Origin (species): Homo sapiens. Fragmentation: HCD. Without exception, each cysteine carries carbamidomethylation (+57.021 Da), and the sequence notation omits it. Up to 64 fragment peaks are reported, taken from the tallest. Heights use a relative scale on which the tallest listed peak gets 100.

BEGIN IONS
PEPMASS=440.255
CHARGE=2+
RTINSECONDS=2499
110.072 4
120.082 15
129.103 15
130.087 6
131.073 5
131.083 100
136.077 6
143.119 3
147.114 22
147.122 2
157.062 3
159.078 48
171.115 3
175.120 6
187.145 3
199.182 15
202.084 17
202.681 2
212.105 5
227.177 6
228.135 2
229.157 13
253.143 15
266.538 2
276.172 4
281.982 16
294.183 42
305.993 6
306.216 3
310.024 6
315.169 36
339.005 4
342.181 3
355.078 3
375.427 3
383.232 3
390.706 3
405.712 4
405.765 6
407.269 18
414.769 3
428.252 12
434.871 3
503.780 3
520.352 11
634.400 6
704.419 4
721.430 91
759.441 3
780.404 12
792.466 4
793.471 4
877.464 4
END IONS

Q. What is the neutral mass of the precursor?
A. By the relation M = (m/z − 1.00728) × 2, M is 878.495 Da.

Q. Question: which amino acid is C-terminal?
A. K (lysine).

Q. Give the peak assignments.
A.
imm(F): 120.082
y1-H2O: 129.103
y1-NH3: 130.087
a2: 131.083
y1: 147.114
b2: 159.078
internal-LL-CO: 199.182
internal-SN: 202.084
internal-LL: 227.177
internal-NL: 228.135
y2-H2O: 276.172
y2: 294.183
internal-SNL: 315.169
y3: 407.269
internal-SNLL: 428.252
y4: 520.352
y5: 634.400
y6: 721.430
y7: 792.466

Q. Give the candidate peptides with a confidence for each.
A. SASNLLFK - 0.99

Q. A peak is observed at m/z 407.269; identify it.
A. It is y3 at m/z 407.269: the last 3 residues (LFK), charge 1+.

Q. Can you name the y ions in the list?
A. y1, y2, y3, y4, y5, y6 and y7.